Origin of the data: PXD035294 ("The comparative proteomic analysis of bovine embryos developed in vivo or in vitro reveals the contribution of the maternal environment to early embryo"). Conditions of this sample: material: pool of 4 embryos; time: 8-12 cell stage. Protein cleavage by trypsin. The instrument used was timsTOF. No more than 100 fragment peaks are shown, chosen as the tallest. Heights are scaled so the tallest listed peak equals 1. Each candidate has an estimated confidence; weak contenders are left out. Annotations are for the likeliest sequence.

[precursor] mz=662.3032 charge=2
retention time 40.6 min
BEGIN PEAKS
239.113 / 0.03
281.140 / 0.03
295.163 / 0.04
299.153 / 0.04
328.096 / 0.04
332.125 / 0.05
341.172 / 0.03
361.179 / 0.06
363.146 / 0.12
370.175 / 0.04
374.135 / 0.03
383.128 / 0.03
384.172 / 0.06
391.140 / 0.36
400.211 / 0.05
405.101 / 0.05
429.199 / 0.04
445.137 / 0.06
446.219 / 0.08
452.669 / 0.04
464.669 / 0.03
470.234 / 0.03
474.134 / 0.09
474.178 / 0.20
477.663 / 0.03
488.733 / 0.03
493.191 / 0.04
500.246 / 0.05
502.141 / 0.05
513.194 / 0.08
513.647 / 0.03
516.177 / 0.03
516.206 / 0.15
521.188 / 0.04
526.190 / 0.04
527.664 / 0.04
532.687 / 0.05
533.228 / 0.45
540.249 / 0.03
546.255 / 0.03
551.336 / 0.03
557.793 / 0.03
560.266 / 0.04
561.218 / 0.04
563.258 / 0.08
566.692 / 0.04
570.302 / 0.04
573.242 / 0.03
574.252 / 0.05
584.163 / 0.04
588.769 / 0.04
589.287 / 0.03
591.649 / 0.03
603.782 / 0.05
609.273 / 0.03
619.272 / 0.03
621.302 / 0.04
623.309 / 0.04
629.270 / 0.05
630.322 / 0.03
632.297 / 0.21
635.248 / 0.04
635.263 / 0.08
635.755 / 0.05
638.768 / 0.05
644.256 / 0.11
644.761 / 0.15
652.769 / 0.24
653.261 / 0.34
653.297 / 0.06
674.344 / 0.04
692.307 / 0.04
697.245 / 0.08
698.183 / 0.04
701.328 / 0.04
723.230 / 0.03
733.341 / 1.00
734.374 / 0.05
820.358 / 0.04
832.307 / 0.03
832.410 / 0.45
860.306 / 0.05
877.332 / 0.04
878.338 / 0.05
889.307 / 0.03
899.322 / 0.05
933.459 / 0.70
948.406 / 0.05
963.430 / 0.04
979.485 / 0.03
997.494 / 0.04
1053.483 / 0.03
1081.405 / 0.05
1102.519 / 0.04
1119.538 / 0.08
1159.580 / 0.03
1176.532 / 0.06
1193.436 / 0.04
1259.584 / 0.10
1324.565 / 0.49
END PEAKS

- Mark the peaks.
  361.179 (y3 +GER) | 533.228 (y5 +GD) | 632.297 (y6 +V) | 733.341 (y7 +T) | 832.410 (y8 +V) | 933.459 (y9 +T) | 1119.538 (y10 +W) | 560.266 (y10²⁺) | 391.140 (b3 +M(ox)GW) | 692.307 (b6 +TVT) | 963.430 (b9 +VGD) | 516.206 (y5-NH3) | 1102.519 (y10-NH3) | 474.178 (b4-H2O) | 573.242 (b5-H2O) | 363.146 (a3) | 653.297 (prec-H2O²⁺)

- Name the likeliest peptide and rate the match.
  * M(ox)GWTVTVGDGER 99%

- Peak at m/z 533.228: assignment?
  The signal at m/z 533.228 is annotated y5: the last 5 residues (GDGER), charge 1+.

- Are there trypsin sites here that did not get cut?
  No missed cleavages.